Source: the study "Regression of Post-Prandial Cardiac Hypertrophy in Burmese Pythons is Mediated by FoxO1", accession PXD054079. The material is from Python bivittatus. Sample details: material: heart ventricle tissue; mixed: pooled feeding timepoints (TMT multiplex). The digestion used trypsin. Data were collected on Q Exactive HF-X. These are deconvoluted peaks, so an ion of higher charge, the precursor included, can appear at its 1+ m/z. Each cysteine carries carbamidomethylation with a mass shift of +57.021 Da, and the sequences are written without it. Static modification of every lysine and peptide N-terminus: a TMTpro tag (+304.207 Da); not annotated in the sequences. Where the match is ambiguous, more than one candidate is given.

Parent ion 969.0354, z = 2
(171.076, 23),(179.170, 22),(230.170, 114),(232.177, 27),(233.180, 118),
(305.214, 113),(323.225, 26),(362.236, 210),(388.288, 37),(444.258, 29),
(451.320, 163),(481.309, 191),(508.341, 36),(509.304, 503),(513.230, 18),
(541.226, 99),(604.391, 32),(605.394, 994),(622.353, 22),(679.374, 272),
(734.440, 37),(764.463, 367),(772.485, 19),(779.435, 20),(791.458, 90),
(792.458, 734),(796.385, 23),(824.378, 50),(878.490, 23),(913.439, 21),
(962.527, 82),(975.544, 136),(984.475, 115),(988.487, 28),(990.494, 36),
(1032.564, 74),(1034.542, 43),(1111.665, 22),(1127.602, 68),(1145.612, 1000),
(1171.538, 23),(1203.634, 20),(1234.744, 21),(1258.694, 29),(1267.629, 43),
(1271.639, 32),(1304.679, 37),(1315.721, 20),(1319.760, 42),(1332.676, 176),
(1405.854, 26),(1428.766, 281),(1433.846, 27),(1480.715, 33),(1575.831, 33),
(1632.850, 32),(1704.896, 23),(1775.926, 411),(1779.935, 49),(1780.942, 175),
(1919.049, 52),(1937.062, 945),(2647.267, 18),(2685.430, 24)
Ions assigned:
y1 +K: 451.320
y2 +G: 508.341
y3 +P: 605.394
y4 +E: 734.440
y5 +G: 791.458
y6 +S: 878.490
y7 +P: 975.544
y8 +G: 1032.564
y9 +P[Oxidation]: 1145.612
y10 +L: 1258.694
y11 +G: 1315.721
y12 +P[Oxidation]: 1428.766
y13 +F: 1575.831
b1 +G: 362.236
b2 +F: 509.304
b3 +P[Oxidation]: 622.353
b4 +G: 679.374
b5 +L: 792.458
b7 +P[Oxidation]G: 962.527
b10 +PSG: 1203.634
b11 +E: 1332.676
y9-H2O: 1127.602
a2: 481.309
a5: 764.463
a11: 1304.679
precursor: 1937.062
int P[Oxidation]G: 171.076
int P[Oxidation]GPSGE: 541.226
whole tag: 305.214
Likeliest peptide: GFP[Oxidation]GLP[Oxidation]GPSGEPGK (confidence 90%)
Mods: oxidation on P3 and oxidation on P6; Intensity explained: 79%; Backbone bonds with an ion: 13 of 13; Measured neutral mass: 1936.056 Da; Order not fixed by the main ion series: none